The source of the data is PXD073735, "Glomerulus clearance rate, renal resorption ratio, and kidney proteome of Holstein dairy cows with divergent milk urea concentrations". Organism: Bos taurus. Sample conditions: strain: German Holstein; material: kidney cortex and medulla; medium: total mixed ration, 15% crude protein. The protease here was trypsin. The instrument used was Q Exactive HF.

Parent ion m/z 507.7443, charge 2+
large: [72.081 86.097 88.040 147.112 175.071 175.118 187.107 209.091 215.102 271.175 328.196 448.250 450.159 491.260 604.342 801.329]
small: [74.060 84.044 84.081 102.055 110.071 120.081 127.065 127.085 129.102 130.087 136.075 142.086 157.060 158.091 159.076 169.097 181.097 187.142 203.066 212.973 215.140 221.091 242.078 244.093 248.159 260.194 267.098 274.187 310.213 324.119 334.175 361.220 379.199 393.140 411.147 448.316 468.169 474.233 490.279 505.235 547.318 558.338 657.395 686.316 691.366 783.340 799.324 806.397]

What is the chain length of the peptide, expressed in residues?
Residues: 10.

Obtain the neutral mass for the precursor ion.
Using (m/z − 1.00728) × 2, the mass is 1013.474 Da.

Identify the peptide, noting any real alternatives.
[-17.0265]-QPDSGVSSVR (0.99)

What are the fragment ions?
m/z 72.081: Imm-V
m/z 84.044: a1
m/z 88.040: Imm-D
m/z 158.091: y1-NH3
m/z 175.118: y1
m/z 181.097: a2
m/z 209.091: b2
m/z 274.187: y2
m/z 324.119: b3
m/z 361.220: y3
m/z 393.140: b4-H2O
m/z 411.147: b4
m/z 448.250: y4
m/z 450.159: b5-H2O
m/z 468.169: b5
m/z 547.318: y5
m/z 604.342: y6
m/z 691.366: y7
m/z 806.397: y8